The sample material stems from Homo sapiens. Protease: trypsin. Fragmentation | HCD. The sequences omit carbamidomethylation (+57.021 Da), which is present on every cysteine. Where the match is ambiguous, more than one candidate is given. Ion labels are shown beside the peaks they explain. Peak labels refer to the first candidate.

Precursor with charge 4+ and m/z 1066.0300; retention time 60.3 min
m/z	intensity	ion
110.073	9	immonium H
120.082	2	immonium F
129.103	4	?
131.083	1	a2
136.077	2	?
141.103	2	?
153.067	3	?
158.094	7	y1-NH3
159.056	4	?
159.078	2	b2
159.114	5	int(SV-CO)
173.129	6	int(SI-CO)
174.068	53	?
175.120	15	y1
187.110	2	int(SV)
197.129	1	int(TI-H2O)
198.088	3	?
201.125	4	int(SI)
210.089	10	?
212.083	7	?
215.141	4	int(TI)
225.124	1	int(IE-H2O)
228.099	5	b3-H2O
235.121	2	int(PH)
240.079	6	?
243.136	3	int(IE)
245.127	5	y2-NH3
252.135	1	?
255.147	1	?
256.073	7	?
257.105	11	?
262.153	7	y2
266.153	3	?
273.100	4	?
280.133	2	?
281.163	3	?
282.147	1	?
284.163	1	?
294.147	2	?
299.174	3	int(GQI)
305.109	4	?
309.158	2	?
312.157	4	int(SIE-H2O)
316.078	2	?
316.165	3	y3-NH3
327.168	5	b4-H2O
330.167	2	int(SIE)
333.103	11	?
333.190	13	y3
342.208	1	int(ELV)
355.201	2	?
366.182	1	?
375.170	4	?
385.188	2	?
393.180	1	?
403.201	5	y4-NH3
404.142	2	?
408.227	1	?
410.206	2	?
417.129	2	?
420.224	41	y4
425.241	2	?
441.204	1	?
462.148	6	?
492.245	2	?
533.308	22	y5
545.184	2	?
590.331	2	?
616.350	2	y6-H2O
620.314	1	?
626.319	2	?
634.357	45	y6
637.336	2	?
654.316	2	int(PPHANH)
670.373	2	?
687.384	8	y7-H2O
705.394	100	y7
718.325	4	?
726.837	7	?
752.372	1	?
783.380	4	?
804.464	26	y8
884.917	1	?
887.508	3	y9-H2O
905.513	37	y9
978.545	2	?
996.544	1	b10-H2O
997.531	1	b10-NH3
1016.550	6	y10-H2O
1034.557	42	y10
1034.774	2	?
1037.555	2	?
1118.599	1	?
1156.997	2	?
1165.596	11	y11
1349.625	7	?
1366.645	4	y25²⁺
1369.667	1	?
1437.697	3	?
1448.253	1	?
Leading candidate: GTSVQSIELVLPPHANHHGNTFGGQIM(+15.99)AWMETVATISASR
Certainty: 90%
Molecular formula: C185H290N54O58S2; Cleavages seen: 13 of 39; From protein: Acetyl-coenzyme A thioesterase (ACOT12, Q8WYK0); Position in protein: 180-219; Species: Homo sapiens; Neutral mass: 4260.091 Da; Order not fixed by the main ion series: G1-T2, S3-A15, N16-W29